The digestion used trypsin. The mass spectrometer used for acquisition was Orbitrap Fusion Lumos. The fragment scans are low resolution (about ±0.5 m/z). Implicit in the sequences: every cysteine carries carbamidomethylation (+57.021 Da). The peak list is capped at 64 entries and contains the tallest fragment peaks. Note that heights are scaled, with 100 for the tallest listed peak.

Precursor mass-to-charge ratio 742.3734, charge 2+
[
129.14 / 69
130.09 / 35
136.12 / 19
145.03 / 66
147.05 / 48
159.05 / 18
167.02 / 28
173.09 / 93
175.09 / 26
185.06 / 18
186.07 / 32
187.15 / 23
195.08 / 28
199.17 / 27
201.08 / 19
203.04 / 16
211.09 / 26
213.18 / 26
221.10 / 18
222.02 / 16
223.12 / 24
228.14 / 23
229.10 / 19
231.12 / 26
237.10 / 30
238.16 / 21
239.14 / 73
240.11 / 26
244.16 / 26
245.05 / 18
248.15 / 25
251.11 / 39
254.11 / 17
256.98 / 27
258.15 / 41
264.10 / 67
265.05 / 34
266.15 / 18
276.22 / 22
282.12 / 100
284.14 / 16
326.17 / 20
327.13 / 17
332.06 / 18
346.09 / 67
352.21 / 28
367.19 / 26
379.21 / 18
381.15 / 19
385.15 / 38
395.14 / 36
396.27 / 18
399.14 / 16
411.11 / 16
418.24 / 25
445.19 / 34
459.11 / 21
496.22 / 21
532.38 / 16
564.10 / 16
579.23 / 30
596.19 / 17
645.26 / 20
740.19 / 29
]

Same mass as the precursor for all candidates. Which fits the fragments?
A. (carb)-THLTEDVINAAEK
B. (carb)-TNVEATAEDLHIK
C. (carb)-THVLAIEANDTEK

The answer is A. Matches (b and y ions) = 10 for A, 3 for B and 6 for C.

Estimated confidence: 90%
What each peak is:
mz,ion
147.05,y(1)
276.22,y(2)
418.24,y(4)
645.26,y(6)
145.03,b(1)
282.12,b(2)
395.14,b(3)
496.22,b(4)
740.19,b(6)
129.14,y(1)-H2O
264.10,b(2)-H2O
254.11,a(2)
367.19,a(3)